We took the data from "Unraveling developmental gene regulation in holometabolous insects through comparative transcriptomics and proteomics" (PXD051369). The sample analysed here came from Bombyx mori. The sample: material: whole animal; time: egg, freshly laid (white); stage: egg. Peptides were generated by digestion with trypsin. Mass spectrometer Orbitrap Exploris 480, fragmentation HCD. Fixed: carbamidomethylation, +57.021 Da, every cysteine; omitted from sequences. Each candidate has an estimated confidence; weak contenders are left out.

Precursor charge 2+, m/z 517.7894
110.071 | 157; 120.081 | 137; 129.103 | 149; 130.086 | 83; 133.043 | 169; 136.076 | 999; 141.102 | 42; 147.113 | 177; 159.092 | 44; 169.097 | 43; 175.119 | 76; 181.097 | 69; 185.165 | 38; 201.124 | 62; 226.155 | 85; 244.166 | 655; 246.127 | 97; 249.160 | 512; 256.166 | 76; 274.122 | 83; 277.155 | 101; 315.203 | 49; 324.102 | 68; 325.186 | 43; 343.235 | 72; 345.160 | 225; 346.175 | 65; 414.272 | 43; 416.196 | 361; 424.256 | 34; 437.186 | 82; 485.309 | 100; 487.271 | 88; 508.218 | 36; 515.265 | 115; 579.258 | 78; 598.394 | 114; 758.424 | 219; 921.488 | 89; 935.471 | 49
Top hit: IYCLAAVPK (confidence 99%)
Modifications: only the fixed ones; Calculated mass: 1033.5630 Da; Intensity explained: 79%; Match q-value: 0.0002; Organism: Bombyx mori
Annotated peaks: 129.103 [y1-H2O], 130.086 [y1-NH3], 133.043 [imm. C(cam)], 136.076 [imm. Y], 147.113 [y1], 226.155 [y2-H2O], 244.166 [y2], 246.127 [int CL-CO], 249.160 [a2], 256.166 [int LAA], 274.122 [int CL], 277.155 [b2], 324.102 [int YC], 343.235 [y3], 345.160 [int CLA], 414.272 [y4], 416.196 [int CLAA], 437.186 [b3], 485.309 [y5], 598.394 [y6], 758.424 [y7], 921.488 [y8]